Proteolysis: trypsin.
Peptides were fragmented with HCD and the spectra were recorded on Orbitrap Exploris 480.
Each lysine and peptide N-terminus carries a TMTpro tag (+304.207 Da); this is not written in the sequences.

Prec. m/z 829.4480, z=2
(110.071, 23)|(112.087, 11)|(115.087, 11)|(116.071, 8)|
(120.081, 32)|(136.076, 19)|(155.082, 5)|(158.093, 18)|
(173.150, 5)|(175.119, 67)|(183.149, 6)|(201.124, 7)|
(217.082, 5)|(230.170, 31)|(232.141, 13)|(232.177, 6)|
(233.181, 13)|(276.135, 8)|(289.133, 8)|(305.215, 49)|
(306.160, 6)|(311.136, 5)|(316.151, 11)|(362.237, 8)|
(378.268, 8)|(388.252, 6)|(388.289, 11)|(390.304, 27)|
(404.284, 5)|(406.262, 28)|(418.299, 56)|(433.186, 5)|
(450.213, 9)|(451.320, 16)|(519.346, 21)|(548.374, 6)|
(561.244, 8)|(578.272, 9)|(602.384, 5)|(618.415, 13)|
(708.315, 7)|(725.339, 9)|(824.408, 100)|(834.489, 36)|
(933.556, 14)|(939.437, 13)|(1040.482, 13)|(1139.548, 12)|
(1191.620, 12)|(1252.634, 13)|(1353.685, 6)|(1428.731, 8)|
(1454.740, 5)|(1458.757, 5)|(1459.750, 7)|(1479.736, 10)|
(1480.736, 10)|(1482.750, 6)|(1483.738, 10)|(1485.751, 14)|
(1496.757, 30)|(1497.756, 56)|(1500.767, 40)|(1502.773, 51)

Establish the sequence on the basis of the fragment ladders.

In neutral form, the 2+ precursor at m/z 829.4480 has a mass of 1656.881 Da.

With water plus a proton (19.018) as the starting point, the y ladder from the C-terminus reads:
y1 175.119: +156.101 = R
y2 306.160: +131.041 = M
y4 450.213: +144.053 = a gap consistent with G + S
y5 578.272: +128.059 = Q
y6 725.339: +147.067 = F
y7 824.408: +99.069 = V
y8 939.437: +115.029 = D
y9 1040.482: +101.045 = T
y10 1139.548: +99.066 = V
y11 1252.634: +113.086 = L/I
Beyond the last y ion, up to the whole peptide (MH+): 405.25 = T with the terminal +304.21

Stepping through the b ions from the N-terminus, beginning from a proton (1.007):
b1 406.262: +405.255 = T with the terminal +304.21
b2 519.346: +113.084 = L/I
b3 618.415: +99.069 = V
b5 834.489: +216.074 = a gap consistent with C + L/I, or D + T, or E + S
b6 933.556: +99.067 = V

These steps get as far as TLVTDVFQ<gap 144.053>MR, leaving the gaps open. L is written for L/I.

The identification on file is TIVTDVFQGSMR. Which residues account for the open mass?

- GS: calculated 144.053, observed 144.053
Whole peptide: calculated 1656.883 Da, measured 1656.881.

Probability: 0.99
Matched peaks: 175.119 y1+ +R | 306.160 y2+ +M | 450.213 y4+ +GS | 578.272 y5+ +Q | 725.339 y6+ +F | 824.408 y7+ +V | 939.437 y8+ +D | 1040.482 y9+ +T | 1139.548 y10+ +V | 1252.634 y11+ +I | 406.262 b1+ +T | 519.346 b2+ +I | 618.415 b3+ +V | 834.489 b5+ +TD | 933.556 b6+ +V | 158.093 y1-NH3+ | 289.133 y2-NH3+ | 433.186 y4-NH3+ | 561.244 y5-NH3+ | 708.315 y6-NH3+ | 378.268 a1+ | 201.124 int VT | 217.082 int TD | 276.135 int FQ | 316.151 int VTD | 112.087 imm(R-NH3) | 120.081 imm(F) | 305.215 cleaved tag